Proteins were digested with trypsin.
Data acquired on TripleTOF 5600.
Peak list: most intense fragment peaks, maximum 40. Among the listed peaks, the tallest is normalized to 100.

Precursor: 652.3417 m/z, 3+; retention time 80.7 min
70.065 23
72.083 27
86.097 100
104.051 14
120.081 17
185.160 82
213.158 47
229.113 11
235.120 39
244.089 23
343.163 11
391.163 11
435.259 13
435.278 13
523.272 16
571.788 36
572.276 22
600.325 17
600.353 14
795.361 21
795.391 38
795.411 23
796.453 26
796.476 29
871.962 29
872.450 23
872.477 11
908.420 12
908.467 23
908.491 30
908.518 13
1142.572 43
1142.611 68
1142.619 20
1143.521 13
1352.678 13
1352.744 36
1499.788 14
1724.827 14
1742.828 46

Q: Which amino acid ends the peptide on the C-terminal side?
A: Arginine [R].

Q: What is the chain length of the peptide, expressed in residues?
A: Peptide length = 17 residues.

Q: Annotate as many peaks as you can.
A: 435.278 is y3 | 795.391 is y7 | 908.491 is y8 | 523.272 is y9++ | 1142.611 is y10 | 571.788 is y10++ | 1352.744 is y12 | 1499.788 is y13 | 1742.828 is y15 | 871.962 is y15++ | 213.158 is b2 | 1724.827 is y15-H2O | 795.411 is b7-H2O | 796.453 is b7-NH3 | 1142.619 is b10-H2O | 185.160 is a2 | 229.113 is VE internal | 235.120 is PH internal | 244.089 is EN internal | 343.163 is VEN internal | 391.163 is ENF internal | 70.065 is imm. P | 72.083 is imm. V | 86.097 is imm. L/I | 120.081 is imm. F | 872.450 is y15++ iso1 | 872.477 is y15++ iso1

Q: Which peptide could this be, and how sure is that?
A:
  IVENFPIPHISTGDIFR (very high)

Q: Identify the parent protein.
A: Adenylate kinase (adk, B2G8V7, Limosilactobacillus reuteri), residues 20 to 36.

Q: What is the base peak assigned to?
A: mz=86.097; ion=imm. L/I; description=the immonium ion of leucine or isoleucine